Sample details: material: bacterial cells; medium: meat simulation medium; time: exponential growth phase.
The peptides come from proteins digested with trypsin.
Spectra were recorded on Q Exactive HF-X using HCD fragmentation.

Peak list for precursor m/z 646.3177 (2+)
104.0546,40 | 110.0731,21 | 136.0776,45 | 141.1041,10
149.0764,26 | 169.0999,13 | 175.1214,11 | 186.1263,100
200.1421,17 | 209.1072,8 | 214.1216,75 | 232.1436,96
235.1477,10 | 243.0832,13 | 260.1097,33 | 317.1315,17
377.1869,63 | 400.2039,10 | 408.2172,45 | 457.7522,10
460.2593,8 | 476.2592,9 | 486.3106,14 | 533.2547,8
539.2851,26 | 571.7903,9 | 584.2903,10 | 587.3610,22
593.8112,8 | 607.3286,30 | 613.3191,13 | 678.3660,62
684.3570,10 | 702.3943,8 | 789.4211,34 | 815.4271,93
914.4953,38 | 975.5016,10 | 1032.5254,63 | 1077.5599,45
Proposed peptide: MQGWSDTPLTR [99%]
PTMs: none | Molecular formula: C55H86N16O18S | Explained intensity: 23% | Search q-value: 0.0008 | Observed mass: 1290.621 Da
Fragment assignments: 104.05 imm. M | 175.12 y1 | 243.08 b2-NH3 | 260.11 b2 | 317.13 b3 | 486.31 y4 | 571.79 y10-H2O(2+) | 587.36 y5 | 702.39 y6 | 789.42 y7 | 975.50 y8 | 1032.53 y9
Probable co-eluting peptide: NVYVHAFLDGR, charge 2, m/z 645.84; its peaks: 214.12 b2 | 232.14 y2 | 377.19 b3 | 460.26 y4 | 476.26 b4 | 607.33 y5 | 613.32 b5 | 678.37 y6 | 684.36 b6 | 815.43 y7 | 914.50 y8 | 1077.56 y9